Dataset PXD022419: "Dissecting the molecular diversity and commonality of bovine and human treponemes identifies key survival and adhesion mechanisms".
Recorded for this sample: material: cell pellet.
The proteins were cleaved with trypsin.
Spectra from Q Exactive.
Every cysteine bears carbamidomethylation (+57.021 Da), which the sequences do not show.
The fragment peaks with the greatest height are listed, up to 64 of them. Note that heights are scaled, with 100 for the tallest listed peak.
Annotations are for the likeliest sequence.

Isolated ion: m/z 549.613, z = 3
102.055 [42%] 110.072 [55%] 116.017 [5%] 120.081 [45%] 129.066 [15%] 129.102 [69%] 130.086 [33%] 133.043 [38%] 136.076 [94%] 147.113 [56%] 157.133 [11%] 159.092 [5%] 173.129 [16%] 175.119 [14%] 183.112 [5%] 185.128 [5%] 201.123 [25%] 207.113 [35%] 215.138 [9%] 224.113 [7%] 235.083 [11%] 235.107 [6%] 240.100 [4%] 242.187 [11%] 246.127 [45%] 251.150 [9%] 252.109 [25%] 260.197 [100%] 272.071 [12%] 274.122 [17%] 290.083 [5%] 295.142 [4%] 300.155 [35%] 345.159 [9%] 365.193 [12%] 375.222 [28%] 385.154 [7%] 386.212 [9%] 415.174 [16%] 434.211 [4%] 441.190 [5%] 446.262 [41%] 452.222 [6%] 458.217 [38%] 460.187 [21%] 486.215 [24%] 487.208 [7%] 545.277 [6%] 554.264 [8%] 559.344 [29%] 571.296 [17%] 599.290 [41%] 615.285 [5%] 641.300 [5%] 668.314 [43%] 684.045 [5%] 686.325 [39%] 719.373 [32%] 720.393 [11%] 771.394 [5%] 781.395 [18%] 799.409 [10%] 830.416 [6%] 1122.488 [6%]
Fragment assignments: y1+ = 147.113; y2+ = 260.197; y3+ = 375.222; y4+ = 446.262; y5+ = 559.344; y6+ = 719.373; b2+ = 235.107; b4+ = 486.215; b5+ = 599.290; b5++ = 300.155; b6+ = 686.325; b7+ = 799.409; y1-H2O+ = 129.102; y1-NH3+ = 130.086; y2-H2O+ = 242.187; y7-H2O+ = 830.416; b6-H2O+ = 668.314; b7-H2O+ = 781.395; a2+ = 207.113; a4+ = 458.217; a5+ = 571.296; internal-LA-CO = 157.133; internal-LS-CO = 173.129; internal-LS-H2O = 183.112; internal-LA = 185.128; internal-LS = 201.123; internal-NH-CO = 224.113; internal-CL-CO = 246.127; internal-HL = 251.150; internal-NH = 252.109; internal-CL = 274.122; internal-CLA = 345.159; internal-NHL = 365.193; internal-YNH = 415.174; internal-NHLS = 452.222; internal-CLAD = 460.187; Imm-E = 102.055; Imm-H = 110.072; Imm-C(cam) = 133.043; Imm-Y = 136.076
Suggested sequence: AYNHLSLECLADLK
How sure: very strong
Mods: only the fixed ones | Chemical formula: C72H115N19O23S | Theoretical neutral mass: 1645.8134 Da | Cleavages seen: 11 of 13 | From protein: Uncharacterized protein (FUT82_10905, A0A0B7GVF9) | Observed mass: 1645.817 Da